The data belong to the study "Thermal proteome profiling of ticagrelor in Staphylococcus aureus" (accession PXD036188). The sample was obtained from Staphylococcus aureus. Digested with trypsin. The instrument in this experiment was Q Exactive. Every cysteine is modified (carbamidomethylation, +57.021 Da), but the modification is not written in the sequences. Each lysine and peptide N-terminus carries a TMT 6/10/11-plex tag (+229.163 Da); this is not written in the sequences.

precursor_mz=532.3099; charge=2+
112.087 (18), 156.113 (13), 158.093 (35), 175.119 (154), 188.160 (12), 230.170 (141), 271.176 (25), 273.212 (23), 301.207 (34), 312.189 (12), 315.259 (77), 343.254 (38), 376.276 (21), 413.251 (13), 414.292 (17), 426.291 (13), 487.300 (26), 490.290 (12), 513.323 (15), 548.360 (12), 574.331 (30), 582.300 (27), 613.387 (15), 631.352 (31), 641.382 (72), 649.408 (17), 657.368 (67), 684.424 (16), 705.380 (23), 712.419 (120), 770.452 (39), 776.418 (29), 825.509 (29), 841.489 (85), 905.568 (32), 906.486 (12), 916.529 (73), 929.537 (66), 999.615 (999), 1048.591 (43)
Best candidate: LM(ox)SQALR (almost certain)
Modified residues: oxidation on M2; Error: -0.6 ppm; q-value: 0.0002; Neutral mass: 1062.605 Da
Matched peaks:
112.087 18 imm(R-17)
156.113 13 ?
158.093 35 y1-17
175.119 154 y1
188.160 12 ?
230.170 141 tag ion
271.176 25 y2-17
273.212 23 ?
301.207 34 ?
312.189 12 ?
315.259 77 a1
343.254 38 b1
376.276 21 ?
413.251 13 ?
414.292 17 ?
426.291 13 b2-64
487.300 26 y4
490.290 12 b2
513.323 15 b3-64
548.360 12 ?
574.331 30 y5
582.300 27 ?
613.387 15 ?
631.352 31 ?
641.382 72 b4-64
649.408 17 ?
657.368 67 y6-64
684.424 16 ?
705.380 23 b4
712.419 120 b5-64
770.452 39 ?
776.418 29 b5
825.509 29 b6-64
841.489 85 ?
905.568 32 ?
906.486 12 ?
916.529 73 ?
929.537 66 ?
999.615 999 ?
1048.591 43 ?